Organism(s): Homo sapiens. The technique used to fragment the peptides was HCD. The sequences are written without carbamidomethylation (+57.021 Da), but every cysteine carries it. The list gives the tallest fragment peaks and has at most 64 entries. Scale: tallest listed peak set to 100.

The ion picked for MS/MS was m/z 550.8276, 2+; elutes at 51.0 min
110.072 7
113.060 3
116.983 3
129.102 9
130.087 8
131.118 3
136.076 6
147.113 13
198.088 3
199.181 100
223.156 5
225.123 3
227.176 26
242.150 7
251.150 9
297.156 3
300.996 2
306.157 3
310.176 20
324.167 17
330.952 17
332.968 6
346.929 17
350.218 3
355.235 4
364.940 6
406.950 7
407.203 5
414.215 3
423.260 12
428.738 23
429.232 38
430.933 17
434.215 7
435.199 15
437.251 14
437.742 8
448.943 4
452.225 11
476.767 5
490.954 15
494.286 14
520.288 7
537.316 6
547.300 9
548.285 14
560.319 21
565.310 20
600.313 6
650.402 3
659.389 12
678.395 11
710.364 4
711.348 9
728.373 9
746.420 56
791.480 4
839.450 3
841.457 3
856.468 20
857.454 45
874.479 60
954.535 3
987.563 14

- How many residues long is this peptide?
  Residue count: 9.

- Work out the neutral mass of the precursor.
  1099.641 Da, which is the difference m/z − 1.00728 multiplied by 2.

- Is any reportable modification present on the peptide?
  No, none to report.

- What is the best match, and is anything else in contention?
  LLQSVHIYK (confidence 99%)

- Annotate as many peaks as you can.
  199.181 -> a2 | 874.479 -> y7 | 746.420 -> y6 | 857.454 -> y7-NH3 | 429.232 -> y7-NH3^2 | 227.176 -> b2 | 428.738 -> y7-H2O^2 | 560.319 -> y4 | 310.176 -> y2 | 856.468 -> y7-H2O | 324.167 -> internal SVH | 494.286 -> y8^2 | 437.251 -> internal SVHI | 987.563 -> y8 | 147.113 -> y1 | 659.389 -> y5 | 423.260 -> y3 | 452.225 -> internal QSVH | 678.395 -> b6 | 251.150 -> internal HI | 129.102 -> y1-H2O | 437.742 -> y7^2 | 130.087 -> y1-NH3 | 242.150 -> internal LQ | 110.072 -> imm(H) | 136.076 -> imm(Y) | 223.156 -> internal HI-CO | 355.235 -> b3 | 791.480 -> b7 | 350.218 -> internal VHI | 306.157 -> internal SVH-H2O | 650.402 -> a6 | 954.535 -> b8 | 414.215 -> internal HIY

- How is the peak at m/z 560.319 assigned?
  Assignment for m/z 560.319: y4, i.e. the last 4 residues (HIYK), charge 1+.

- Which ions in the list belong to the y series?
  y1, y2, y3, y4, y5, y6, y7 and y8.

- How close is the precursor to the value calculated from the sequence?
  The error is +1.5 ppm, given a calculated m/z of 550.8268.

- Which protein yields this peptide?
  Small ribosomal subunit protein uS10m (MRPS10, P82664), residues 120 to 128.